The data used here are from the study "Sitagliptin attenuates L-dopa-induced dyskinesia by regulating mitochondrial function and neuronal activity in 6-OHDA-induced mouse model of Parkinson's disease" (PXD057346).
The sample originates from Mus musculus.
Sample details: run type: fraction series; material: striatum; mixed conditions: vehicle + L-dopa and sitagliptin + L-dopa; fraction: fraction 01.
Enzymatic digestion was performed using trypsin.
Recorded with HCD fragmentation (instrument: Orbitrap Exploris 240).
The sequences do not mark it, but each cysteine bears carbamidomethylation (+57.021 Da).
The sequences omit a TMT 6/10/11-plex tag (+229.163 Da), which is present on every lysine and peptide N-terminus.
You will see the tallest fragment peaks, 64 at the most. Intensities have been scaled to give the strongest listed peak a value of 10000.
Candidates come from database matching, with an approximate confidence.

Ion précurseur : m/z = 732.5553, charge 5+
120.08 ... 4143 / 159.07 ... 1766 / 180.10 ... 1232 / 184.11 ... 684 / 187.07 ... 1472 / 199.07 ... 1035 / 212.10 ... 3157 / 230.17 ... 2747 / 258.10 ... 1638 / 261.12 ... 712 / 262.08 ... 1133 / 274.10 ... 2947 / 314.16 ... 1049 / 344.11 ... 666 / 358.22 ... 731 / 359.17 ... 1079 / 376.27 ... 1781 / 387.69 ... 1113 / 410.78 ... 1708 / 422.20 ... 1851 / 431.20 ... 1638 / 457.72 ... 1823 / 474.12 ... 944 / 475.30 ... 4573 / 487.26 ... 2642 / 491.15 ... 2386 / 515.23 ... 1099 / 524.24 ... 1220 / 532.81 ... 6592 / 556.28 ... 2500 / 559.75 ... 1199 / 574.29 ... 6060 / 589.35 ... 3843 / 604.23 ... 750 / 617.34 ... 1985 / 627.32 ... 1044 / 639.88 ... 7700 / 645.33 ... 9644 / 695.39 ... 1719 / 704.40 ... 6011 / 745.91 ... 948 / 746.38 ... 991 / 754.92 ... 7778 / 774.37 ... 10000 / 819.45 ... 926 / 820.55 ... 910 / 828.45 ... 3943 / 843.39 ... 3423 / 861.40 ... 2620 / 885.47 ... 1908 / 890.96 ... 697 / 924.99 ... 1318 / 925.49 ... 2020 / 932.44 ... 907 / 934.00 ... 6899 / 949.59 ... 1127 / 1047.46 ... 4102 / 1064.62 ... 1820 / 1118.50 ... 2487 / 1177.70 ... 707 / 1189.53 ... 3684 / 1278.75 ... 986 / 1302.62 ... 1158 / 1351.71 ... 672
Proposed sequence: GAESAESADAAIM[Oxidation]NNDPNFTETIDESKK
Match probability: 0.99
Other possibilities: none
PTMs: oxidation on M13 | Molecular formula: C145[13C]12H251N36[15N]3O58S | Bond coverage: 22 of 27 | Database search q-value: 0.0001 | Protein: Contactin-associated protein-like 2 (Cntnap2, Q9CPW0) | Residues: 1301-1328 | Neutral mass: 3657.740 Da | Stretches of unproven order: G1-A2, M13-D16, S26-K27
Peak annotations: 376.27 is y1; 820.55 is y3; 410.78 is y3++; 949.59 is y4; 475.30 is y4++; 1064.62 is y5; 532.81 is y5++; 1177.70 is y6; 589.35 is y6++; 1278.75 is y7; 639.88 is y7++; 704.40 is y8++; 754.92 is y9++; 828.45 is y10++; 885.47 is y11++; 934.00 is y12++; 358.22 is b2; 487.26 is b3; 574.29 is b4; 645.33 is b5; 774.37 is b6; 861.40 is b7; 932.44 is b8; 1047.46 is b9; 1118.50 is b10; 1189.53 is b11; 1302.62 is b12; 695.39 is y8-H2O++; 745.91 is y9-H2O++; 819.45 is y10-H2O++; 924.99 is y12-H2O++; 925.49 is y12-NH3++; 556.28 is b4-H2O; 627.32 is b5-H2O; 843.39 is b7-H2O; 617.34 is a5; 746.38 is a6; 159.07 is internal SA; 184.11 is internal PN-CO; 187.07 is internal AD; 212.10 is internal PN; 258.10 is internal ADA; 261.12 is internal IM[Oxidation]; 262.08 is internal M[Oxidation]N; 274.10 is internal SAD; 344.11 is internal NND; 359.17 is internal PNF; 491.15 is internal M[Oxidation]NND; 120.08 is F immonium; 230.17 is whole tag